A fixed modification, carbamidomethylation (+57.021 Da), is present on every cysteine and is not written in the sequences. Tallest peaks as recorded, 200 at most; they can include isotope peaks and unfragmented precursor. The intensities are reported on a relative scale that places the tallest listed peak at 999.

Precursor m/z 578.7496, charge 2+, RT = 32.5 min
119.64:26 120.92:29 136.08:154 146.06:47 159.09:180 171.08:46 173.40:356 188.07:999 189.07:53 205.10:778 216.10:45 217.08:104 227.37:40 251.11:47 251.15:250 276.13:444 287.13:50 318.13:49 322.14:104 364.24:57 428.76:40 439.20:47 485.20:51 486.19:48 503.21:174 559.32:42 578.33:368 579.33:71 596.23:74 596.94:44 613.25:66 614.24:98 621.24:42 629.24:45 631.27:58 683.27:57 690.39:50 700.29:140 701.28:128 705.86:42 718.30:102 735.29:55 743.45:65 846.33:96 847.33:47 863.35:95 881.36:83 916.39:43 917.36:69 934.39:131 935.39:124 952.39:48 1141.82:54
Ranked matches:
1) SETNAGASYAW [firm, 99%]
Share of listed intensity explained: 50%
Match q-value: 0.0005
Organism: Ferrimicrobium acidiphilum
Precursor neutral mass: 1155.485 Da
Specificity: one end was not made by the enzyme
Peaks accounted for:
immonium Y 136.08
immonium W 159.09
y1 205.10
internal TN 216.10
b2 217.08
y2 276.13
internal TNA 287.13
b3 318.13
internal ASY 322.14
y3 439.20
b5-H2O 485.20
b5-NH3 486.19
b5 503.21
b7-H2O 613.25
b7-NH3 614.24
b7 631.27
b8-H2O 700.29
b8-NH3 701.28
b8 718.30
b9-H2O 863.35
b9 881.36
b10-H2O 934.39
b10-H2O isotope 935.39
b10 952.39

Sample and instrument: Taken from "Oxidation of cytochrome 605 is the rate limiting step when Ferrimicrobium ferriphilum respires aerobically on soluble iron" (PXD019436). Derived from Ferrimicrobium acidiphilum DSM 19497. The sample: run type: fraction series; strain: DSM 19497; material: cells; fraction: basic reverse phase fraction 04. Enzyme used for proteolysis: trypsin. The instrument in this experiment was Orbitrap Fusion; ions were fragmented by HCD.